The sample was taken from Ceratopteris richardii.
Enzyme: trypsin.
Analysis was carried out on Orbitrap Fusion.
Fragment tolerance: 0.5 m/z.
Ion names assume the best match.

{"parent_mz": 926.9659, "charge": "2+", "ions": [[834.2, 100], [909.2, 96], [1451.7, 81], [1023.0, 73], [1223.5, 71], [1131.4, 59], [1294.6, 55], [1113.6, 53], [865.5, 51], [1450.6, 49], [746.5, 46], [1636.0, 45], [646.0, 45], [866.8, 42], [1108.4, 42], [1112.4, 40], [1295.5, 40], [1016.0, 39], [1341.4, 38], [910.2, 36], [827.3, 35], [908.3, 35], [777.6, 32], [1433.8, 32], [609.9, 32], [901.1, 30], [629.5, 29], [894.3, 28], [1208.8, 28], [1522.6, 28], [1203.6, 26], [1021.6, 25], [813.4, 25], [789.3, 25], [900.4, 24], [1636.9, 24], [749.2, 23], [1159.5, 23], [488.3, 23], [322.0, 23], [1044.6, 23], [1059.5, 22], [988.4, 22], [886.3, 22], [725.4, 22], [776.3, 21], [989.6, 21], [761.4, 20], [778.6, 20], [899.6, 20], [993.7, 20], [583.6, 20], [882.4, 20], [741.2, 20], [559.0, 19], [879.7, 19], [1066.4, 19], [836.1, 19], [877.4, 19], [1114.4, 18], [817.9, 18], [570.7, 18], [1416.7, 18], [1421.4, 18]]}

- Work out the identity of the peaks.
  {"y8": 865.5, "y9 +Q": 993.7, "y10 +D": 1108.4, "y11 +D": 1223.5, "y12 +A": 1294.6, "y14 +GV": 1450.6, "y15++ +A": 761.4, "y16++ +I": 817.9, "b10": 988.4, "b12 +GY": 1208.8, "b14 +GW": 1451.7, "b15 +A": 1522.6, "b16 +I": 1636.0, "y12 M+1": 1295.5, "b16 M+1": 1636.9}

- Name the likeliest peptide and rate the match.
  AFIAGVADDQGYGWAIAK - 99%

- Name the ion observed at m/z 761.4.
  Ion y15++ is the peak at m/z 761.4: the last 15 residues (AGVADDQGYGWAIAK), charge 2+.

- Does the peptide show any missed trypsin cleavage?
  No missed sites.